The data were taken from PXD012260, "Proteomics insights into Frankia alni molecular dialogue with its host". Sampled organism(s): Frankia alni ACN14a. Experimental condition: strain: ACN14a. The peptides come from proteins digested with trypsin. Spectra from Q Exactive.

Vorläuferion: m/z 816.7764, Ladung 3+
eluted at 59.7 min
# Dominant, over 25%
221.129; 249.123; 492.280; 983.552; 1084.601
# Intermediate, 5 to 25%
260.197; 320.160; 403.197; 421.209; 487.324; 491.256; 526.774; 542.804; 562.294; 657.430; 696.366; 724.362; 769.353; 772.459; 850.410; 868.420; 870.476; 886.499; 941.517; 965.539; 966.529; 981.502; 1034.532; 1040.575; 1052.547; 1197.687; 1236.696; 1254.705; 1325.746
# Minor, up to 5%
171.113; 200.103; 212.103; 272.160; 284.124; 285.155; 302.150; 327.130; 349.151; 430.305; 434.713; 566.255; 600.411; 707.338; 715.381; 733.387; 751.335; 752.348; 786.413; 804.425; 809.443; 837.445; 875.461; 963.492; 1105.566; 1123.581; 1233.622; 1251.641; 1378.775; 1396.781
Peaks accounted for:
260.197 → y2+ +LK
430.305 → y4+ +GI
487.324 → y5+ +G
600.411 → y6+ +L
657.430 → y7+ +G
772.459 → y8+ +D
886.499 → y9+ +N
983.552 → y10+ +P
492.280 → y10++
1084.601 → y11+ +T
542.804 → y11++
1197.687 → y12+ +L
1254.705 → y13+ +G
1325.746 → y14+ +A
1396.781 → y15+ +A
249.123 → b2+ +TF
320.160 → b3+ +A
421.209 → b4+ +T
769.353 → b7+ +YGQ
868.420 → b8+ +V
981.502 → b9+ +L
1052.547 → b10+ +A
1123.581 → b11+ +A
1251.641 → b13+ +AG
965.539 → y10-H2O+
966.529 → y10-NH3+
1236.696 → y13-H2O+
1378.775 → y15-H2O+
302.150 → b3-H2O+
403.197 → b4-H2O+
751.335 → b7-H2O+
850.410 → b8-H2O+
963.492 → b9-H2O+
1034.532 → b10-H2O+
1105.566 → b11-H2O+
1233.622 → b13-H2O+
221.129 → a2+
171.113 → int(GL)
200.103 → int(AAG)
212.103 → int(PN)
272.160 → int(GLT)
285.155 → int(GQV)
327.130 → int(PND)
349.151 → int(YGQ)
Plausible peptides:
1. TFATYGQVLAAAGLTPNDGLGGILK - 0.99
Modifications: none; Molecular formula: C111H178N28O34; Protein match: Isocitrate dehydrogenase [NADP] (icd, Q0RKL6); Residues: 278-302; Observed mass: 2447.307 Da; Order not fixed by the main ion series: T1-F2, Y5-Q7, G22-I23, L24-K25